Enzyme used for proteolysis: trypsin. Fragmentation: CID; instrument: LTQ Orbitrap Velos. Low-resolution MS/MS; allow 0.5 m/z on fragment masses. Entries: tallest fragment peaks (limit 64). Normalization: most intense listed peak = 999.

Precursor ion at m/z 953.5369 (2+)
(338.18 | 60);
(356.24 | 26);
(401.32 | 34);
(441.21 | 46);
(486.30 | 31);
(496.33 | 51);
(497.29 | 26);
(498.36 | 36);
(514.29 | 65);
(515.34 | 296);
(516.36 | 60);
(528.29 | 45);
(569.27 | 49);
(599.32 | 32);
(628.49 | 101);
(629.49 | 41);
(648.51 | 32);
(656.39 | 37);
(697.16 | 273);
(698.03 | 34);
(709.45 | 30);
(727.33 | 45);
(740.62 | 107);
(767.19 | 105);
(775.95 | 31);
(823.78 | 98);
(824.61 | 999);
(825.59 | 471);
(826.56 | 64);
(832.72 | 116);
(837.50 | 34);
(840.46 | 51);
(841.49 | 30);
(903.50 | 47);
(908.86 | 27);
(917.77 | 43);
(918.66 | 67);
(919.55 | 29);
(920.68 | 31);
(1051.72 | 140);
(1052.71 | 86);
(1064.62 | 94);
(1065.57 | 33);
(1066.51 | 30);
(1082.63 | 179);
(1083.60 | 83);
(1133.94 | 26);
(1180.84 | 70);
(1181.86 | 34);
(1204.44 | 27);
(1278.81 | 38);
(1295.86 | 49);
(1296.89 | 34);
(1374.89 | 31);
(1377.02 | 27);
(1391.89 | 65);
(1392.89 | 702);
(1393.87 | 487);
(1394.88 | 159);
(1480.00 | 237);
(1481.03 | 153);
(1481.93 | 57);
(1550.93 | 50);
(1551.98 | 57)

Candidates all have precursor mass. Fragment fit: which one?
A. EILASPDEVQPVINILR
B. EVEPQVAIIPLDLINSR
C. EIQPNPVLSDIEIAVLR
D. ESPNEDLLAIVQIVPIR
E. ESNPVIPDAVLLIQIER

A, which is EILASPDEVQPVINILR.

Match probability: 99%
Fragment assignments: 356.24 -> b3; 401.32 -> y3; 486.30 -> a5; 496.33 -> b5-18; 498.36 -> y4-17; 514.29 -> b5; 515.34 -> y4; 516.36 -> y4 13C; 628.49 -> y5; 629.49 -> y5 13C; 648.51 -> y11^2; 697.16 -> y12^2; 740.62 -> y13^2; 767.19 -> y14-18^2; 823.78 -> y15-18^2; 824.61 -> y7; 825.59 -> y7 13C; 832.72 -> y15^2; 837.50 -> b8-18; 1051.72 -> y9; 1052.71 -> y9 13C; 1064.62 -> b10-18; 1082.63 -> b10; 1083.60 -> b10 13C; 1180.84 -> y10; 1181.86 -> y10 13C; 1295.86 -> y11; 1296.89 -> y11 13C; 1391.89 -> b13; 1392.89 -> y12; 1393.87 -> y12 13C; 1480.00 -> y13; 1481.03 -> y13 13C; 1550.93 -> y14; 1551.98 -> y14 13C